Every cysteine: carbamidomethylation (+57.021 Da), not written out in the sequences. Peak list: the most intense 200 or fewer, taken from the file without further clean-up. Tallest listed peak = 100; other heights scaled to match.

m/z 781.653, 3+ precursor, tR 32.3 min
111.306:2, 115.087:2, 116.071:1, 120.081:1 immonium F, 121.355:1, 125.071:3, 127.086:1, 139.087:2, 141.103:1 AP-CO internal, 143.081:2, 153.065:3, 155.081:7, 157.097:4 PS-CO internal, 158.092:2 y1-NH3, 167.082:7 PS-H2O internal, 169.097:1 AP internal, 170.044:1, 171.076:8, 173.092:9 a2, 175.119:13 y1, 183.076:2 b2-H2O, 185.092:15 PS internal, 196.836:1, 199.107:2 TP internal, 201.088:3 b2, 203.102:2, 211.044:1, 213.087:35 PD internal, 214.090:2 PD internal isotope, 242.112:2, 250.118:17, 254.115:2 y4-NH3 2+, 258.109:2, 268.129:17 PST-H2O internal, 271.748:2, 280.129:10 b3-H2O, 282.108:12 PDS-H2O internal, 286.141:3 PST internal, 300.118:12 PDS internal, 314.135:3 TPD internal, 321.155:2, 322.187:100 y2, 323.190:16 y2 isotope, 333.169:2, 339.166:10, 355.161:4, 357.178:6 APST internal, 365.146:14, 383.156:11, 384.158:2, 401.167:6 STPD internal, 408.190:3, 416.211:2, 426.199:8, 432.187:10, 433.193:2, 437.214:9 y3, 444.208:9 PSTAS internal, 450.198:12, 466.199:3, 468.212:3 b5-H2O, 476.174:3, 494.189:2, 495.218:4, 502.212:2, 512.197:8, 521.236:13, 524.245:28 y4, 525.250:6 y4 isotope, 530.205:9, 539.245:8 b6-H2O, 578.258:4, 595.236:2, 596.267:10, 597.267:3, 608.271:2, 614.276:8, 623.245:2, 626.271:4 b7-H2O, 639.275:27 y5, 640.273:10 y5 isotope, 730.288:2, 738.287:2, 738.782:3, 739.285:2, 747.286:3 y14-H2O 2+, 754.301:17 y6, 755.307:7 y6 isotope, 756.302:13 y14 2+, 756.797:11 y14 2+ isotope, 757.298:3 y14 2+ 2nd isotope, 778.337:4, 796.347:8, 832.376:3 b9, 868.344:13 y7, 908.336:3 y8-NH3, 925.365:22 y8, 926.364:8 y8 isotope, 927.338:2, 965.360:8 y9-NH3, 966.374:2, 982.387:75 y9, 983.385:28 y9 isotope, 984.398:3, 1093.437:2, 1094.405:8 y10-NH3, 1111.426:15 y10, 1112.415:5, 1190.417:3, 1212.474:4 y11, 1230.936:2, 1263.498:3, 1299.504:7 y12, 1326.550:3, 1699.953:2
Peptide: EAPSTASSTPDSTEGGNDDSDFR [99%]
Modified residues: none | Elemental formula: C92H139N27O45 | Theoretical neutral mass: 2341.9418 Da | Matched intensity: 71% | Backbone bonds with an ion: 14 of 22 | Protein: Reticulon-2 (RTN2, O75298) | Position in protein: 13-35 | Stretches of unproven order: E1-A2, P3-T9, P10-D11

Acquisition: The sample comes from Homo sapiens. Proteins were cut into peptides with trypsin. Fragmentation mode: HCD.